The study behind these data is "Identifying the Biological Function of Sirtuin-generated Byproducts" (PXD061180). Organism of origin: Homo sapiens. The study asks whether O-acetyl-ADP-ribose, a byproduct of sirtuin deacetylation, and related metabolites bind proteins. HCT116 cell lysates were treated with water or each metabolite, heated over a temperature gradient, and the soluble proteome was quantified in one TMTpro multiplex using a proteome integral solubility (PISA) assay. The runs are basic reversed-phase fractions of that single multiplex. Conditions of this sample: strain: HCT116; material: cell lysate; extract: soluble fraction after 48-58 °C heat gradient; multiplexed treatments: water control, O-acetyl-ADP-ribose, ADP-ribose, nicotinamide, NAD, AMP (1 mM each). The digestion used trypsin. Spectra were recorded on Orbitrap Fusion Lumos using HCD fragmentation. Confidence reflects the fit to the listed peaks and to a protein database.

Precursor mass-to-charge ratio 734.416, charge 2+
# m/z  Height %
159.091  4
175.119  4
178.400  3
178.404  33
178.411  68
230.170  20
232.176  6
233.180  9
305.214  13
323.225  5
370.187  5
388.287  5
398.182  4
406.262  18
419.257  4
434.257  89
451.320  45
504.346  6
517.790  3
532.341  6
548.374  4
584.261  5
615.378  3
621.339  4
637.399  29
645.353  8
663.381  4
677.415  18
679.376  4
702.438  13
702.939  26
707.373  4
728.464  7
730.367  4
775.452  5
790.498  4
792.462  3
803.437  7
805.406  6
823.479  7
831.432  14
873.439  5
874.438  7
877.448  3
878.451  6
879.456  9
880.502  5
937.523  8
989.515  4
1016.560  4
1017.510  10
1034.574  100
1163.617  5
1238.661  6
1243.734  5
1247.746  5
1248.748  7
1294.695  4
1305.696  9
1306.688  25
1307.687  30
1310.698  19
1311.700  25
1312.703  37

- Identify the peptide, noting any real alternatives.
  (+304.21)-EPGGWWK(+304.21)
Est. probability: 0.99

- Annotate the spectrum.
  159.091 (imm(W)); 305.214 (cleaved tag); 398.182 (int(PGGW)); 406.262 (a1+); 434.257 (b1+); 451.320 (y1+); 517.790 (y6++); 584.261 (int(PGGWW)); 637.399 (y2+); 645.353 (b4+); 803.437 (a5+); 823.479 (y3+); 831.432 (b5+); 880.502 (y4+); 937.523 (y5+); 989.515 (a6+); 1017.510 (b6+); 1034.574 (y6+)

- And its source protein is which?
  1-phosphatidylinositol 4,5-bisphosphate phosphodiesterase gamma-2 (PLCG2, P16885), residues 802 to 808.